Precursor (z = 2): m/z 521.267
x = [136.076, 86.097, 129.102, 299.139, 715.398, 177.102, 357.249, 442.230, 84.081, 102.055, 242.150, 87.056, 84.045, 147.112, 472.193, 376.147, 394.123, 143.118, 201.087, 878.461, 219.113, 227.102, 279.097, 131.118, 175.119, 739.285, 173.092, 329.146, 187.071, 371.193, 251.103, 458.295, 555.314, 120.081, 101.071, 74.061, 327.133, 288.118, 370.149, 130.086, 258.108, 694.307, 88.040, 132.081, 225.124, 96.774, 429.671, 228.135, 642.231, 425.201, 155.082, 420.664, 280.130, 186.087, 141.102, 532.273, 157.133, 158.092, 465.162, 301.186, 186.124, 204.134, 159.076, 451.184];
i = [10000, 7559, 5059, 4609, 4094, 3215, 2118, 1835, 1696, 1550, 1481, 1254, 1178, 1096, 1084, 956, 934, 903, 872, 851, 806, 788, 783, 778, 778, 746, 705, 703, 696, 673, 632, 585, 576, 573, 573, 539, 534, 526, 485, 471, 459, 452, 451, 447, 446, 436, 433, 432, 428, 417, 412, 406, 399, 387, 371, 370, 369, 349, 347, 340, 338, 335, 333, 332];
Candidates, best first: {"YYGAETPLK": "98%"}
Mods: none; Molecular formula: C49H72N10O15; Theoretical neutral mass: 1040.5179 Da; Matched intensity: 59%
Annotated peaks: 147.11 = y(1)+, 357.25 = y(3)+, 458.30 = y(4)+, 715.40 = y(7)+, 878.46 = y(8)+, 327.13 = b(2)+, 129.10 = y(1)-H2O+, 130.09 = y(1)-NH3+, 299.14 = a(2)+, 173.09 = int. AE-CO, 201.09 = int. AE, 258.11 = int. GAE, 74.06 = T immonium, 84.05 = E-H2O immonium, 84.08 = K-NH3 immonium, 86.10 = L/I immonium, 102.06 = E immonium, 136.08 = Y immonium

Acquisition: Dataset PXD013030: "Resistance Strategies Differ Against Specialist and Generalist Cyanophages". Experimental condition: organism: Synechococcus; treatment: cyanophage infection. Enzyme used for proteolysis: trypsin. Acquired on Q Exactive with HCD.